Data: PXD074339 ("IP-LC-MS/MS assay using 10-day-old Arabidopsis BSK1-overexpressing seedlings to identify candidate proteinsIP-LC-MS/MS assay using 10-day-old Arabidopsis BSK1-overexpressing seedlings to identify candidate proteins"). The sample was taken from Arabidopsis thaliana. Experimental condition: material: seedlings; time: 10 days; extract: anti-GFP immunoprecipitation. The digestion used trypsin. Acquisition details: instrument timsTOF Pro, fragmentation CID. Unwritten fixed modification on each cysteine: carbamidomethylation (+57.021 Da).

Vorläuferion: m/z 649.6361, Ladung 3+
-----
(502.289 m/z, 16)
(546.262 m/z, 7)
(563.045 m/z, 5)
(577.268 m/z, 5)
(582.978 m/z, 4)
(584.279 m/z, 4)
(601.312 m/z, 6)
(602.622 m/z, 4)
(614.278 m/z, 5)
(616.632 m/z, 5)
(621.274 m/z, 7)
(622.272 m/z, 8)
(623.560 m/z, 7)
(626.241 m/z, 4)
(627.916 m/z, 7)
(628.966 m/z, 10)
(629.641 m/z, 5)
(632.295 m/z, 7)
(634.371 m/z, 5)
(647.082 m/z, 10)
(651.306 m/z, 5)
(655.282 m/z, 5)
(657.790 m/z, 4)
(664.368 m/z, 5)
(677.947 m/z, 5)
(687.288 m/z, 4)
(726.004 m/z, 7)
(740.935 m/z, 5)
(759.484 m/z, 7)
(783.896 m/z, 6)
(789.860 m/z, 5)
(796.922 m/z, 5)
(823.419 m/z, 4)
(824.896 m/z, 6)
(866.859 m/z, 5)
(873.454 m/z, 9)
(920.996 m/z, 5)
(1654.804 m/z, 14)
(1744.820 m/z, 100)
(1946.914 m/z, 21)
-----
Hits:
  TTPDRQQACNCIQGAAR (prob. 55%)
  GFTGPDAGHMNVGGRGGFGR (prob. 15%)
More than one sequence is compatible with the scan.
Peak labels (top candidate):
mz,ion
1744.820,y15